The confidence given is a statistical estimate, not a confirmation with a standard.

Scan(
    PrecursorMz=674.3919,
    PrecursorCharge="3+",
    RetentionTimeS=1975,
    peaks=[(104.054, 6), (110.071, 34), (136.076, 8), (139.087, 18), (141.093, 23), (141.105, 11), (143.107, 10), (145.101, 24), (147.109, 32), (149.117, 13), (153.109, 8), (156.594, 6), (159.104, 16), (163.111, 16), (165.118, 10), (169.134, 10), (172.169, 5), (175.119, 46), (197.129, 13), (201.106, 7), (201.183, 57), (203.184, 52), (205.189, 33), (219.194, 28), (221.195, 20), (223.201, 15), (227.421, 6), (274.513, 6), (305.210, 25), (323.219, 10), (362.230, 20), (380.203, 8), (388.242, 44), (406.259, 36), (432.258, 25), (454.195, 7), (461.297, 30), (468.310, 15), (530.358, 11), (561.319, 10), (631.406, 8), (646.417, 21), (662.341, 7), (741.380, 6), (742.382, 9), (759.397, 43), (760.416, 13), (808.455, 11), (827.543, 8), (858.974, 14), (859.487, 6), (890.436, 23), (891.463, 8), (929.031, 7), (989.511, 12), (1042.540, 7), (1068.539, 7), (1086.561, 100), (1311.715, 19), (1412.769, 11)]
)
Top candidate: [iTRAQ8plex]-TPK[iTRAQ8plex]PVMPTEGSIR
Match confidence: 0.99
Mods: an iTRAQ 8-plex tag on the N-terminus and an iTRAQ 8-plex tag on K3; Formula: C75[13C]14H153N23[15N]2O25S; Calculated monoisotopic mass: 2020.1601 Da; Intensity explained: 35%; Backbone bonds with an ion: 8 of 12; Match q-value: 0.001; Precursor neutral mass: 2020.154 Da; Order taken from the database: P2-K3, T8-E9, G10-I12
Peak labels: y1 175.119, y4 432.258, y6 662.341, y7 759.397, y7²⁺ 380.203, y8 890.436, y9 989.511, y10 1086.561, y12²⁺ 808.455, b1 406.259, b3²⁺ 468.310, y7-H2O 741.380, y7-NH3 742.382, y10-H2O 1068.539, b11-NH3²⁺ 858.974, Imm-M 104.054, tag ion 305.210

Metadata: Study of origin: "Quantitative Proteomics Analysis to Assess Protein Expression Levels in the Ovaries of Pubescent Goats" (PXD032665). The sample is from Capra hircus. enzyme=trypsin. Recorded on Q Exactive HF.